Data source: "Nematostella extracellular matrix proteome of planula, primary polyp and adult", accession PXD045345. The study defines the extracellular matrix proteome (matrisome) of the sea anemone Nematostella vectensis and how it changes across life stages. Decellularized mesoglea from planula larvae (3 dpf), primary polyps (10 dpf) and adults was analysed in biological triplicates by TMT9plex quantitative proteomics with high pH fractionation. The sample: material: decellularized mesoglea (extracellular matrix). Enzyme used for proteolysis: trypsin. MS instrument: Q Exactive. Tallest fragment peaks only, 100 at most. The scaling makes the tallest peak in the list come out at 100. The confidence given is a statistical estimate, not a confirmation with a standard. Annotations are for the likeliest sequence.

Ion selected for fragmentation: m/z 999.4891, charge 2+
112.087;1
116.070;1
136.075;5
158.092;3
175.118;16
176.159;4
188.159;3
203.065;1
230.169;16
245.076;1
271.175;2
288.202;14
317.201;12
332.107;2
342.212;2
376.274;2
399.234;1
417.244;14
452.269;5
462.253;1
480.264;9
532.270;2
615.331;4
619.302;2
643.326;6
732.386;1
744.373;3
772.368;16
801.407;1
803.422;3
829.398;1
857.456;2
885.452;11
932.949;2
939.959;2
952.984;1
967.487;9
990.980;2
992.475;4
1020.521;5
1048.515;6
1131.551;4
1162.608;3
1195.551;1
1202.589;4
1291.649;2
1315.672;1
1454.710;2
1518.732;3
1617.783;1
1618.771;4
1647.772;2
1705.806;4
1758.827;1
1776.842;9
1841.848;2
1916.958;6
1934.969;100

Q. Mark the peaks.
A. y1 +R at 175.118; y2 +L at 288.202; y3 +E at 417.244; y4 +D at 532.270; y5 +S at 619.302; y6 +I at 732.386; y7 +A at 803.422; b1 +[TMT6plex]-S at 317.201; b2 +Y at 480.264; b3 +Y at 643.326; b4 +E at 772.368; b5 +L at 885.452; b6 +Y at 1048.515; b7 +M[Oxidation] at 1195.551; y1-NH3 at 158.092; y2-NH3 at 271.175; y3-H2O at 399.234; y10-CH4SO at 1162.608; y11-CH4SO at 1291.649; y12-CH4SO at 1454.710; y13-CH4SO at 1617.783; b2-H2O at 462.253; b7-CH4SO at 1131.551; b8-CH4SO at 1202.589; b9-CH4SO at 1315.672; a2 at 452.269; a3 at 615.331; a4 at 744.373; a5 at 857.456; a6 at 1020.521; prec-CH4SO^2 at 967.487; prec-NH3^2 at 990.980; internal SD at 203.065; internal DE at 245.076; internal SDE at 332.107; imm(R-NH3) at 112.087; imm(Y) at 136.075; intact tag at 230.169

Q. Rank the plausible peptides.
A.
- [TMT6plex]-SYYELYM[Oxidation]AISDELR - near certain, 99%